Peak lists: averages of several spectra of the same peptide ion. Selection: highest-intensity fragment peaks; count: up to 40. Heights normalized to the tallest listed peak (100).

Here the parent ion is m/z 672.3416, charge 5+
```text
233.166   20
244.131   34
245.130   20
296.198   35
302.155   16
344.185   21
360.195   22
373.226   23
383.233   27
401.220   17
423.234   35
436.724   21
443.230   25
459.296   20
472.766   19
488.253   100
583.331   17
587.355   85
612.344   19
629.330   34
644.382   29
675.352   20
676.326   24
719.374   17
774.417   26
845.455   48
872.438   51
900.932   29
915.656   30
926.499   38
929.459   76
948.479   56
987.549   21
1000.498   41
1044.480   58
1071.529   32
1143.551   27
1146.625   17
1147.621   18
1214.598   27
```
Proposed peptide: LFDRYYGEVAEEGTFLFPHVADTLGALQAK
Probability: 90%
Elemental formula: C156H229N37O46
Calculated monoisotopic mass: 3356.6717 Da
Matched intensity: 21%
Backbone bonds with an ion: 7 of 29
Source protein: Phosphoglycolate phosphatase (gph, P32662)
Position in protein: 97-126
Organism: Escherichia coli
Marked peaks:
```text
233.166   20 <a2>
244.131   34 <unassigned>
245.130   20 <unassigned>
296.198   35 <unassigned>
302.155   16 <unassigned>
344.185   21 <unassigned>
360.195   22 <unassigned>
373.226   23 <unassigned>
383.233   27 <unassigned>
401.220   17 <unassigned>
423.234   35 <unassigned>
436.724   21 <unassigned>
443.230   25 <unassigned>
459.296   20 <y4>
472.766   19 <unassigned>
488.253   100 <unassigned>
583.331   17 <unassigned>
587.355   85 <y6>
612.344   19 <y12++>
629.330   34 <unassigned>
644.382   29 <unassigned>
675.352   20 <unassigned>
676.326   24 <unassigned>
719.374   17 <unassigned>
774.417   26 <unassigned>
845.455   48 <unassigned>
872.438   51 <unassigned>
900.932   29 <unassigned>
915.656   30 <unassigned>
926.499   38 <unassigned>
929.459   76 <unassigned>
948.479   56 <unassigned>
987.549   21 <y10>
1000.498   41 <unassigned>
1044.480   58 <b8>
1071.529   32 <unassigned>
1143.551   27 <b9>
1146.625   17 <unassigned>
1147.621   18 <unassigned>
1214.598   27 <b10>
```

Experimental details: The sample was prepared from Escherichia coli. MS/MS fragmentation: HCD.